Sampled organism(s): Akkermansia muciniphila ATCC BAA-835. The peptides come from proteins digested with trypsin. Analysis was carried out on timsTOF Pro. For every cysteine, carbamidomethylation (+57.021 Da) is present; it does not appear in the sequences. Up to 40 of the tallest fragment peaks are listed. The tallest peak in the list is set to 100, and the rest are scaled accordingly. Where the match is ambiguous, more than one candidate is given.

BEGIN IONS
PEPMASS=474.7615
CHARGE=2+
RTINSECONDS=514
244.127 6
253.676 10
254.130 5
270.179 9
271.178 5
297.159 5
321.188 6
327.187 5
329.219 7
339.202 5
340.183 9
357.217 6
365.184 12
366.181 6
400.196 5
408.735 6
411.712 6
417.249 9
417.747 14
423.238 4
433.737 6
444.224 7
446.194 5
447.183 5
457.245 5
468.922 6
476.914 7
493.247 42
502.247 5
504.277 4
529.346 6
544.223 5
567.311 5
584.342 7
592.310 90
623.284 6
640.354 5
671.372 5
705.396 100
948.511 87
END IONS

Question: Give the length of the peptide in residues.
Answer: Its length is 8 residues.

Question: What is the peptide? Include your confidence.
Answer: DKLVQSMK
Conf.: secure

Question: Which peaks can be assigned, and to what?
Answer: y(3) (365.184), y(4) (493.247), y(5) (592.310), y(6) (705.396), y(7)++ (417.249), b(2) (244.127), b(3) (357.217), b(5) (584.342), b(6) (671.372), y(7)-NH3++ (408.735), b(3)-H2O (339.202), b(3)-NH3 (340.183), b(5)-NH3 (567.311), b(6)-H2O++ (327.187), a(3) (329.219)